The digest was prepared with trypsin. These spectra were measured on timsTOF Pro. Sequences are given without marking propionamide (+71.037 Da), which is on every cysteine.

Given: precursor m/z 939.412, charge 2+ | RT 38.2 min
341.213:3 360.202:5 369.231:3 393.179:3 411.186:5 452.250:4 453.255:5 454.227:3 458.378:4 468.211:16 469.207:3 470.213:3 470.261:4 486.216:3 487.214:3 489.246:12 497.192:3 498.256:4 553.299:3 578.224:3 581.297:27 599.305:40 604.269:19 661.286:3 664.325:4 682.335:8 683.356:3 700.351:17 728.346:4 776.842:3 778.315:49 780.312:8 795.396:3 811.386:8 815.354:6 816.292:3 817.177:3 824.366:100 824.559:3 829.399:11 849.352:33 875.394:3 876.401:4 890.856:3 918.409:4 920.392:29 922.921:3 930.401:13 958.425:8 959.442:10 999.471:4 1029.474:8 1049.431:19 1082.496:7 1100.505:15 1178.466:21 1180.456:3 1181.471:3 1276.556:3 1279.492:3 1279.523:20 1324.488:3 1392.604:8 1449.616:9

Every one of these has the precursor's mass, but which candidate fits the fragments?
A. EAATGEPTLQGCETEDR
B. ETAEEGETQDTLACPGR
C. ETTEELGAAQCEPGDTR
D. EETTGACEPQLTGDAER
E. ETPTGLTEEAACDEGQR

Answer: E
Matched fragment ions of the b and y series: 0 for A, 1 for B, 1 for C, 0 for D and 19 for E.

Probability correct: 0.99
Fragment annotation: y3 = 360.202, y4 = 489.246, y5 = 604.269, y6 = 778.315, y7 = 849.352, y8 = 920.392, y9 = 1049.431, y10 = 1178.466, y11 = 1279.523, y12 = 1392.604, y13 = 1449.616, y15^2 = 824.366, b5 = 486.216, b6 = 599.305, b7 = 700.351, b8 = 829.399, b9 = 958.425, b10 = 1029.474, b11 = 1100.505, y15-18^2 = 815.354, b4-18 = 411.186, b5-18 = 468.211, b6-18 = 581.297, b7-18 = 682.335, b8-18 = 811.386, b11-18 = 1082.496, prec-18^2 = 930.401, internal PTGLT = 470.261